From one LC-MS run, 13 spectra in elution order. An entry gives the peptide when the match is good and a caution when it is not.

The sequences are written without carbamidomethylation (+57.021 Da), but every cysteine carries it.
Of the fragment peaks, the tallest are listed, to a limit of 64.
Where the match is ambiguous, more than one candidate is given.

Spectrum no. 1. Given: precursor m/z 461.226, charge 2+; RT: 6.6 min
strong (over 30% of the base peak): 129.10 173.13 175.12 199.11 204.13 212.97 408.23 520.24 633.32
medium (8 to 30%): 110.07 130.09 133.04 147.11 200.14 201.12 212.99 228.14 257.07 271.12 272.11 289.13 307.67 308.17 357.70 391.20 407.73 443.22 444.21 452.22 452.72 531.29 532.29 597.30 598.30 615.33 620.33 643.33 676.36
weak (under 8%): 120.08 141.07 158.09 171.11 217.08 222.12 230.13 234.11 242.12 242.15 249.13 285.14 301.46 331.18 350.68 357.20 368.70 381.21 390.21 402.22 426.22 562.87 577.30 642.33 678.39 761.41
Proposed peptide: CKLESER, 0.98
Molecular formula: C36H64N12O14S | Order not fixed by the main ion series: S5-E6
Assignments:
133.04	a1
158.09	y1-NH3
175.12	y1
271.12	b2-H2O
272.11	b2-NH3
289.13	b2
381.21	y6++
391.20	y3
402.22	b3
452.22	p-H2O++
452.72	p-NH3++
520.24	y4
633.32	y5
761.41	y6

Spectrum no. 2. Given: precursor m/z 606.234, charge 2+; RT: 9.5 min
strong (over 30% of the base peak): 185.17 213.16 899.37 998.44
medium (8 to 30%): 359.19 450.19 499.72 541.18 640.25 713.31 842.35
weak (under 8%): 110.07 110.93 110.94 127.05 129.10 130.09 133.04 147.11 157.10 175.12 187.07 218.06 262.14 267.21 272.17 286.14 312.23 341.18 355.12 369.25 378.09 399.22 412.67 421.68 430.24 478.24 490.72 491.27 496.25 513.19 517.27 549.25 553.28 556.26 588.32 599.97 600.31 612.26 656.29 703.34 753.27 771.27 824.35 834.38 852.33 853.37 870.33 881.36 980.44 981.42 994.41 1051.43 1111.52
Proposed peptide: CGCMDASGTPR, 0.90
Molecular formula: C44H74N16O18S3 | Order not fixed by the main ion series: G8-T9
Assignments:
133.04	a1
175.12	y1
218.06	b2
272.17	y2
378.09	b3
430.24	y4
517.27	y5
588.32	y6
703.34	y7
834.38	y8
994.41	y9
1051.43	y10
Probably co-isolated: VLVGEGCHPDK [z=2] - y1 147.11, b2 213.16, y2 262.14, b3 312.23, y3 359.19, b4 369.25, y4 496.25, y5 656.29, y6 713.31, y7 842.35, y8 899.37, y9 998.44, y10 1111.52

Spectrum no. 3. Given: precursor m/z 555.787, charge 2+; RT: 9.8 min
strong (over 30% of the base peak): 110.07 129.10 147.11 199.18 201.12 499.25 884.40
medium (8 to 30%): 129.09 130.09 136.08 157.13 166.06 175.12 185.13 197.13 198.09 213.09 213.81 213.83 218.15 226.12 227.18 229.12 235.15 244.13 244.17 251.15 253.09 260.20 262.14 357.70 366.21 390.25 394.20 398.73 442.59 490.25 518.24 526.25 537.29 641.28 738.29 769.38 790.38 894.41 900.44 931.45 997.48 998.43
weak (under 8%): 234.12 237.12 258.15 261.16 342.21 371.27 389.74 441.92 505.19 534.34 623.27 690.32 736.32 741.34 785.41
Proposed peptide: IIDKDTYDK, 0.99
Molecular formula: C49H79N11O18 | Order not fixed by the main ion series: T6-Y7
Assignments:
129.10	y1-H2O
130.09	y1-NH3
136.08	immonium Y
147.11	y1
199.18	a2
227.18	b2
244.13	y2-H2O
262.14	y2
342.21	b3
490.25	y8-H2O++
499.25	y8++
526.25	y4
623.27	y5-H2O
641.28	y5
769.38	y6
884.40	y7
997.48	y8

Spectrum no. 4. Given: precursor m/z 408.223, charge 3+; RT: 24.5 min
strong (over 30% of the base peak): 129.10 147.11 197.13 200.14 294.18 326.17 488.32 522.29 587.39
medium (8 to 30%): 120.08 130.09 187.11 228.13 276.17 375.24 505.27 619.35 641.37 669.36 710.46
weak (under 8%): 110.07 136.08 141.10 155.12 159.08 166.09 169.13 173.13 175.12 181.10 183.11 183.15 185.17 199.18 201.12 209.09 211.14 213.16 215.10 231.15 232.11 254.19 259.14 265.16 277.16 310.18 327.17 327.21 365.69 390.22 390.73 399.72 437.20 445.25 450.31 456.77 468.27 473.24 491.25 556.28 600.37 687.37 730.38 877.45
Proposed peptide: DVLAEQVVHGR, 0.40
Assignments:
110.07	immonium H
175.12	y1
187.11	a2
215.10	b2
310.18	b3-H2O
468.27	y4
877.45	y8-H2O

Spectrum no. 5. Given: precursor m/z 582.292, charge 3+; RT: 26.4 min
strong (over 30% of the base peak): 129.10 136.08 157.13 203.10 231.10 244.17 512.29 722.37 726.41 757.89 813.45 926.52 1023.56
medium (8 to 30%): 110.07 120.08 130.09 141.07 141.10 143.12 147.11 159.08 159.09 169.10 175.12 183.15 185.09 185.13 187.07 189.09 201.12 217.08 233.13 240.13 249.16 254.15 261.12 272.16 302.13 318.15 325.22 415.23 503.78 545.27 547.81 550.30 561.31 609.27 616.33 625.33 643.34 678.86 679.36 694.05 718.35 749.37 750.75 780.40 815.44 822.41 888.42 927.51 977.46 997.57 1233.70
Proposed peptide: TEASAGEQRPPGFLER, 0.99
Molecular formula: C74H117N23O26 | Order not fixed by the main ion series: G6-E7, Q8-R9, P10-E15
Assignments:
120.08	immonium F
175.12	y1
203.10	a2
231.10	b2
302.13	b3
512.29	int. PPGFL
550.30	y9++
643.34	y11++
678.86	y12++
679.36	y12++ isotope
722.37	y13++
749.37	y14-NH3++
757.89	y14++
815.44	y7
822.41	y15++

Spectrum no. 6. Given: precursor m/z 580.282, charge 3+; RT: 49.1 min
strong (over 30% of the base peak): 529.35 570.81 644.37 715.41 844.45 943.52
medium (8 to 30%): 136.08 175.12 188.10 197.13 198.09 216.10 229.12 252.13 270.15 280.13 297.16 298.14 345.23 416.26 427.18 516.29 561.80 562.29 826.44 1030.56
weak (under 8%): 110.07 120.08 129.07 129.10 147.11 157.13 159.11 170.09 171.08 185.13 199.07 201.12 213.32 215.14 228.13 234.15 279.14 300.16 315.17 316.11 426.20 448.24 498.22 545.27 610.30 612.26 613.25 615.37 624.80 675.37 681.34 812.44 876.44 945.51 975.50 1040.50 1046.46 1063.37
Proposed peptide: EITFHAYSDLNDVSK, 0.90
Molecular formula: C77H115N19O27 | Order not fixed by the main ion series: E1-F4, H5-A6, Y7-D9, D12-V13
Assignments:
110.07	immonium H
120.08	immonium F
129.10	y1-H2O
136.08	immonium Y
147.11	y1
215.14	a2
234.15	y2
448.24	y4
562.29	y5
610.30	b5-H2O
624.80	y11++
675.37	y6
681.34	b6-H2O
1040.50	y9
1046.46	b9-H2O
Probably co-isolated: QSVEADIAGLR [z=2] - y1 175.12, b2 216.10, b3 315.17, y3 345.23, y4 416.26, y5 529.35, y6 644.37, y7 715.41, y8 844.45, y9 943.52, y10 1030.56

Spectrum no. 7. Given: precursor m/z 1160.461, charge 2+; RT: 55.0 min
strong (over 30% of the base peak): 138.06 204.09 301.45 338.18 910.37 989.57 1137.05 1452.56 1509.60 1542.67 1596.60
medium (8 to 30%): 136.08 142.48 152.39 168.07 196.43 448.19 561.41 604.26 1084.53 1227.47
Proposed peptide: NFDAEFSGPGASDDPCAEDYR, 0.90
Molecular formula: C97H134N26O39S | Order not fixed by the main ion series: N1-A4, E5-F6, P9-A11, S12-D14, P15-D19, Y20-R21
Assignments:
136.08	immonium Y
338.18	y2
448.19	b4
910.37	y7
1227.47	y10
1452.56	y13
1509.60	y14
1596.60	y15

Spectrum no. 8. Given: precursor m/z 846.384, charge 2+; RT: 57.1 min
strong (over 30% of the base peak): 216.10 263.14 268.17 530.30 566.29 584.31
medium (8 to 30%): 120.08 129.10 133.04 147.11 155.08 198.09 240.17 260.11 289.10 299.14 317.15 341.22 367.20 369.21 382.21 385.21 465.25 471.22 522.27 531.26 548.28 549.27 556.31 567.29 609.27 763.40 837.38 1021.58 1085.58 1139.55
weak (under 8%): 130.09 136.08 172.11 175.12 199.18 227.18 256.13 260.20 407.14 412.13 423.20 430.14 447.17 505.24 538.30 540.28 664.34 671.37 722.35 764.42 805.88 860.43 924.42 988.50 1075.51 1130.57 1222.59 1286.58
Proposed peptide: QCTGCPGM[+15.9949]ITFYIK, 0.90
Molecular formula: C73H114N18O22S3 | Order not fixed by the main ion series: Q1-C2, T3-G4, P6-I9, T10-Y12
Assignments:
120.08	immonium F
129.10	y1-H2O
130.09	y1-NH3
133.04	immonium C(cam)
136.08	immonium Y
147.11	y1
260.20	y2
289.10	b2
430.14	b4-NH3
447.17	b4
671.37	y5
837.38	p-H2O++
1021.58	y9-CH4SO
1085.58	y9

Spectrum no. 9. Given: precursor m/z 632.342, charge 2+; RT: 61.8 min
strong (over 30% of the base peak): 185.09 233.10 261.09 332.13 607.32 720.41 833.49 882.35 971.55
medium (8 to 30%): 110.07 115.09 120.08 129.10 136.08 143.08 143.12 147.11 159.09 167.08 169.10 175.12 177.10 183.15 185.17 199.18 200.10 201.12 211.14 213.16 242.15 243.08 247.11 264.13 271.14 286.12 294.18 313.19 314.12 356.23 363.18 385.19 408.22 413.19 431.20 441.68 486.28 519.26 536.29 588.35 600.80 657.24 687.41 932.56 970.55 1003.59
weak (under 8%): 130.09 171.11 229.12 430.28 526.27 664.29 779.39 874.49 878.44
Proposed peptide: EMAVLIAQNFK, 0.99
Molecular formula: C57H94N14O16S | Order not fixed by the main ion series: E1-M2
Assignments:
120.08	immonium F
129.10	y1-H2O
130.09	y1-NH3
143.12	int. AV-CO
147.11	y1
171.11	int. AV
185.17	int. VL-CO
200.10	int. AQ
213.16	int. VL
233.10	a2
243.08	b2-H2O
261.09	b2
294.18	y2
313.19	int. IAQ
314.12	b3-H2O
332.13	b3
408.22	y3
413.19	b4-H2O
431.20	b4
519.26	y4-NH3
526.27	b5-H2O
536.29	y4
607.32	y5
720.41	y6
833.49	y7
932.56	y8
1003.59	y9

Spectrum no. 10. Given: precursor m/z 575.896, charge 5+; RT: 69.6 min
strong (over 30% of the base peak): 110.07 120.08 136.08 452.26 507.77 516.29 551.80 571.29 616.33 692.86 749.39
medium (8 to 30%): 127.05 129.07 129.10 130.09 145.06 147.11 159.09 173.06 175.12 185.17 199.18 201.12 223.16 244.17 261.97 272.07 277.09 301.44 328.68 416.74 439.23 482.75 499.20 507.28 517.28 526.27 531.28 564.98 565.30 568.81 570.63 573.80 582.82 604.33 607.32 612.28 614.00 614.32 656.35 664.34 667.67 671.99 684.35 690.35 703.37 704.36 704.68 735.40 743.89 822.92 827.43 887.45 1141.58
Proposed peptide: ISVHYNIHSLYGLM[+15.9949]EAQATESALRR, 0.99
Molecular formula: C125H199N37O39S | Order not fixed by the main ion series: I1-S2, V3-I7, T19-R24
Assignments:
110.07	immonium H
136.08	immonium Y
175.12	y1
201.12	b2
277.09	int. M[+15.9949]E
416.74	y7++
452.26	y8++
482.75	b8++
507.28	y9-H2O++
507.77	y9-NH3++
516.29	y9++
526.27	b9++
551.80	y10++
571.29	y15+++
573.80	b10-H2O++
582.82	b10++
607.32	y11-H2O++
616.33	y11++
664.34	b11++
684.35	b12-NH3++
692.86	b12++
749.39	b13++
822.92	b14++
827.43	b7
887.45	b15++

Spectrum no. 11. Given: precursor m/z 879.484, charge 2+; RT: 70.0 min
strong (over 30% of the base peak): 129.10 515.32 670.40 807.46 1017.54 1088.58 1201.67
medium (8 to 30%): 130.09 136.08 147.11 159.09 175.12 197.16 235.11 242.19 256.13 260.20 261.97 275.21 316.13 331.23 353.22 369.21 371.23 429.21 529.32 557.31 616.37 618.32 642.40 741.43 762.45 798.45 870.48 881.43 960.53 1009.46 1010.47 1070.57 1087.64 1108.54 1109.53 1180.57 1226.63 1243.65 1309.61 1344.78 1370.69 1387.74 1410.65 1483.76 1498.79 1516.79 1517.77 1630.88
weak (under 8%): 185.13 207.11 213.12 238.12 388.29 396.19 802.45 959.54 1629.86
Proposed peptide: KLEWIAGGTWTPSALK, 0.99
Molecular formula: C83H128N20O22 | Order not fixed by the main ion series: G8-T9, P12-S13
Assignments:
129.10	y1-H2O
130.09	y1-NH3
147.11	y1
159.09	immonium W
185.13	int. IA
238.12	int. PSA-H2O
242.19	b2
256.13	int. PSA
260.20	y2
316.13	int. EW
331.23	y3
353.22	b3-H2O
369.21	int. PSAL
371.23	b3
429.21	int. LEW
515.32	y5
529.32	a4
557.31	b4
616.37	y6
642.40	a5
670.40	b5
741.43	b6
798.45	b7
802.45	y7
870.48	p-H2O++
960.53	y9
1017.54	y10
1070.57	y11-H2O
1088.58	y11
1201.67	y12
1226.63	b11-NH3
1243.65	b11
1387.74	y13
1498.79	b14
1516.79	y14
1629.86	y15

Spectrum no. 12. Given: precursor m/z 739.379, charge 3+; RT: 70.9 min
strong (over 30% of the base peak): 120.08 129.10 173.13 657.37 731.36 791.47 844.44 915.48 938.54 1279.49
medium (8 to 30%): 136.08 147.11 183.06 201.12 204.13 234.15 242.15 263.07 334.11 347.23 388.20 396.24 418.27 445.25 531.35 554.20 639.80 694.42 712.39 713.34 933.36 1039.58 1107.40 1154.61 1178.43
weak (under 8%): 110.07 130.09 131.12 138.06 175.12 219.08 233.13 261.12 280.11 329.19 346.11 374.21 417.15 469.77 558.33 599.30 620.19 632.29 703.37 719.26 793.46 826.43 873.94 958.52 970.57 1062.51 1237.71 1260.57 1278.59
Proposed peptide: KTGEESVLAM[+15.9949]DTFPYLALSK, 0.99
Molecular formula: C99H158N22O33S | Order not fixed by the main ion series: K1-S6
Assignments:
120.08	immonium F
129.10	y1-H2O
130.09	y1-NH3
136.08	immonium Y
147.11	y1
201.12	y4-NH3++
219.08	int. AM[+15.9949]
233.13	int. PY-CO
234.15	y2
261.12	int. PY
263.07	int. M[+15.9949]D
334.11	int. AM[+15.9949]D
347.23	y3
374.21	int. PYL
396.24	y7++
418.27	y4
445.25	int. PYLA
469.77	y8++
531.35	y5
558.33	int. PYLAL
632.29	b6
639.80	b12++
694.42	y6
703.37	a7
731.36	b7
791.47	y7
826.43	b8-H2O
844.44	b8
915.48	b9
938.54	y8
1039.58	y9
1062.51	b10
1154.61	y10
1260.57	b12-H2O
1278.59	b12

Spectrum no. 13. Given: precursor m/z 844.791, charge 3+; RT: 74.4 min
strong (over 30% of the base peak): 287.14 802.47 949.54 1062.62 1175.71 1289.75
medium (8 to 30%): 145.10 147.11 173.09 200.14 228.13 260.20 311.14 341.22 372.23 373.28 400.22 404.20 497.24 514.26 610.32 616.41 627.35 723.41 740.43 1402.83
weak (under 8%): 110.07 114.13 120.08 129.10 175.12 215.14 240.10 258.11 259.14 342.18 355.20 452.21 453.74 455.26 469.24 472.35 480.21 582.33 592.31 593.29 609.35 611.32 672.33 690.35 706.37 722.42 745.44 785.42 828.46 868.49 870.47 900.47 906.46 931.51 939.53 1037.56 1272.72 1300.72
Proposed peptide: EQALQEVSPHLFTIATLTGHAIR, 0.90
Molecular formula: C113H182N32O34 | Order not fixed by the main ion series: E1-Q2, A3-L11, T13-I14, T16-I22
Assignments:
110.07	immonium H
120.08	immonium F
175.12	y1
240.10	b2-H2O
258.11	b2
311.14	b3-H2O
690.35	b12++
868.49	y8
939.53	y9
1037.56	y19-NH3++
1300.72	y12
Probably co-isolated: TANINLLFGEGSVILK [z=2] - y1 147.11, b2 173.09, y2 260.20, b3 287.14, y3 373.28, b4 400.22, y7 745.44, y13 1402.83

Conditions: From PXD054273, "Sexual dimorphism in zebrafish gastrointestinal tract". The biological material was derived from Danio rerio. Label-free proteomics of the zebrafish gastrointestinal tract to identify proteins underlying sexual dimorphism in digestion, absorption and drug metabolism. The sample: material: gastrointestinal tract. Digestion protease: trypsin. Instrument: Q Exactive HF, HCD.